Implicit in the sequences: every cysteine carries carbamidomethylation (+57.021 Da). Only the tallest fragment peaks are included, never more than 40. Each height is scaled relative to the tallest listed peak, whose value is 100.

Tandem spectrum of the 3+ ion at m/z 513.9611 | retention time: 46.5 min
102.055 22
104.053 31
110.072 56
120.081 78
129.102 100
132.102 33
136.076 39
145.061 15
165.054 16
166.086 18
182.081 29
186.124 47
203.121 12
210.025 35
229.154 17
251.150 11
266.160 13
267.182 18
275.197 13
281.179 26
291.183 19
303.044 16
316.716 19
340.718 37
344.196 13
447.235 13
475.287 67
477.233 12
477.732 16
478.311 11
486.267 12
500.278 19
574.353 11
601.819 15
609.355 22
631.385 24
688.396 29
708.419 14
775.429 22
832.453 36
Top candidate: HKVIMVGSGGVGKSAL
Est. probability: 99%
Mods: none | Elemental formula: C67H118N20O19S | Error: +0.8 ppm | Intensity explained: 35% | Cleavages seen: 10 of 15 | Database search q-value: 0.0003 | Precursor neutral mass: 1538.861 Da
Peak identities:
102.055 22 none
104.053 31 M immonium
110.072 56 H immonium
120.081 78 none
129.102 100 none
132.102 33 y1
136.076 39 none
145.061 15 none
165.054 16 none
166.086 18 none
182.081 29 none
186.124 47 none
203.121 12 none
210.025 35 none
229.154 17 none
251.150 11 none
266.160 13 b2
267.182 18 none
275.197 13 none
281.179 26 none
291.183 19 none
303.044 16 none
316.716 19 none
340.718 37 none
344.196 13 none
447.235 13 none
475.287 67 y5
477.233 12 none
477.732 16 none
478.311 11 b4
486.267 12 none
500.278 19 none
574.353 11 y6
601.819 15 none
609.355 22 b5
631.385 24 y7
688.396 29 y8
708.419 14 b6
775.429 22 y9
832.453 36 y10

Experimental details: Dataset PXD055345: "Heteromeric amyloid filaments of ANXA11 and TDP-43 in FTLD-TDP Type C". Origin (species): Homo sapiens. Sample conditions: material: prefrontal cortex, sarkosyl-insoluble filament extract; clinical group: FTLD-TDP type C; extract: sarkosyl-insoluble, chymotrypsin digest; fraction: 1. The digest was prepared with chymotrypsin. The spectra come from Q Exactive Plus, and fragmentation was by HCD.